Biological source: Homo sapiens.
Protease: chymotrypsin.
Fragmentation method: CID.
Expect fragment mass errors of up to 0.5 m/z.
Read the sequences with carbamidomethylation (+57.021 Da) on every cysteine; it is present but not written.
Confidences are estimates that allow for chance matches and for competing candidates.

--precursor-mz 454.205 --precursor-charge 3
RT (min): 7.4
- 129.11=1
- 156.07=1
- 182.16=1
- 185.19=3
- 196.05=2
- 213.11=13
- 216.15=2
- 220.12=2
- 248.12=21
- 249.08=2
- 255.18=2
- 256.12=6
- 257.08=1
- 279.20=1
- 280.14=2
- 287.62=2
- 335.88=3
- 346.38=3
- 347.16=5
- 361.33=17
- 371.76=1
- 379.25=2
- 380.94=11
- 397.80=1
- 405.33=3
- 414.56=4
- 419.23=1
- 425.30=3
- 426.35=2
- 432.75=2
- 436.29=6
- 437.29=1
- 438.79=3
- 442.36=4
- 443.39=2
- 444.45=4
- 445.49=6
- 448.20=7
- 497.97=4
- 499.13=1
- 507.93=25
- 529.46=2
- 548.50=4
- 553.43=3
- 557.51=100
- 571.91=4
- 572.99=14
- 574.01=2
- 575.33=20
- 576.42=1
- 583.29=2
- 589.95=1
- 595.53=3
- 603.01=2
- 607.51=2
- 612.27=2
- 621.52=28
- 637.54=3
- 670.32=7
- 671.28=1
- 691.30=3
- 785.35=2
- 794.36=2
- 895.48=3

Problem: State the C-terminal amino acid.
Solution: Threonine (T).

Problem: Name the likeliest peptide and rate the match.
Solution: SCVTKDPCHGVT [confident]

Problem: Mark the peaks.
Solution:
557.51 y10(2+)
621.52 b11(2+)
507.93 y9(2+)
248.12 b2
670.32 y6
347.16 b3
571.91 b10(2+)
637.54 y11(2+)
335.88 y6(2+)
346.38 b6(2+)
691.30 b6
220.12 a2
612.27 b11-18(2+)
785.35 y7
671.28 y6 M+1

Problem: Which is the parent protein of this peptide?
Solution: IgGFc-binding protein (FCGBP, Q9Y6R7), residues 1638 to 1649.